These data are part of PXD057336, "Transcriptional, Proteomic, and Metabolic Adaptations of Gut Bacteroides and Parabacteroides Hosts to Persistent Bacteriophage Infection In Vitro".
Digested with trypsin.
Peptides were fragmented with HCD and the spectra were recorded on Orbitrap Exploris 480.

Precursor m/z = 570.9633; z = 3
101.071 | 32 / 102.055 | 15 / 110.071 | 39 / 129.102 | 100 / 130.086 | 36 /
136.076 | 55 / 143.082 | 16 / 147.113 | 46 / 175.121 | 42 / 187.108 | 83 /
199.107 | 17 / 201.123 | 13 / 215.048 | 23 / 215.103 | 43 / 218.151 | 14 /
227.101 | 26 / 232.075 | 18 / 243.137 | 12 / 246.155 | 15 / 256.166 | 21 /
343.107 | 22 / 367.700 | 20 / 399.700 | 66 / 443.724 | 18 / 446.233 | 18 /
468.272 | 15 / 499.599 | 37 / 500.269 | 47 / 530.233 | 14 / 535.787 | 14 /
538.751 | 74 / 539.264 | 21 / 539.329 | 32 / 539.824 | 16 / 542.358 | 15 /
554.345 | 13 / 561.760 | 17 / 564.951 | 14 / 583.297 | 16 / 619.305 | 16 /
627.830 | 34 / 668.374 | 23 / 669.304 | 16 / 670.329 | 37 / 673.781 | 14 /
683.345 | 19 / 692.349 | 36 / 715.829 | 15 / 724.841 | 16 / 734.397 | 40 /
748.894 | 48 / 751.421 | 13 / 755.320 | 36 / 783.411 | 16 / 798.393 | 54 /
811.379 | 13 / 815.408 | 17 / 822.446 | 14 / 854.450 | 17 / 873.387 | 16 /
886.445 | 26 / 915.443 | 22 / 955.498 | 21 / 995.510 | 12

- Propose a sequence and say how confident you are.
  DVLEGNKTAISHAEAR
ID confidence: 99%
Close rivals: none close

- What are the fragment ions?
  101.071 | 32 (?) / 102.055 | 15 (imm. E) / 110.071 | 39 (imm. H) / 129.102 | 100 (?) / 130.086 | 36 (?) /
136.076 | 55 (?) / 143.082 | 16 (?) / 147.113 | 46 (?) / 175.121 | 42 (y1) / 187.108 | 83 (a2) /
199.107 | 17 (?) / 201.123 | 13 (?) / 215.048 | 23 (?) / 215.103 | 43 (b2) / 218.151 | 14 (?) /
227.101 | 26 (?) / 232.075 | 18 (?) / 243.137 | 12 (?) / 246.155 | 15 (y2) / 256.166 | 21 (?) /
343.107 | 22 (?) / 367.700 | 20 (?) / 399.700 | 66 (?) / 443.724 | 18 (?) / 446.233 | 18 (y4) /
468.272 | 15 (?) / 499.599 | 37 (y14+++) / 500.269 | 47 (?) / 530.233 | 14 (?) / 535.787 | 14 (?) /
538.751 | 74 (?) / 539.264 | 21 (?) / 539.329 | 32 (?) / 539.824 | 16 (?) / 542.358 | 15 (?) /
554.345 | 13 (?) / 561.760 | 17 (?) / 564.951 | 14 (precursor-H2O+++) / 583.297 | 16 (y5) / 619.305 | 16 (?) /
627.830 | 34 (y12++) / 668.374 | 23 (?) / 669.304 | 16 (?) / 670.329 | 37 (y6) / 673.781 | 14 (?) /
683.345 | 19 (y13-H2O++) / 692.349 | 36 (y13++) / 715.829 | 15 (?) / 724.841 | 16 (b14-NH3++) / 734.397 | 40 (?) /
748.894 | 48 (y14++) / 751.421 | 13 (?) / 755.320 | 36 (?) / 783.411 | 16 (y7) / 798.393 | 54 (?) /
811.379 | 13 (?) / 815.408 | 17 (?) / 822.446 | 14 (?) / 854.450 | 17 (y8) / 873.387 | 16 (?) /
886.445 | 26 (?) / 915.443 | 22 (?) / 955.498 | 21 (y9) / 995.510 | 12 (?)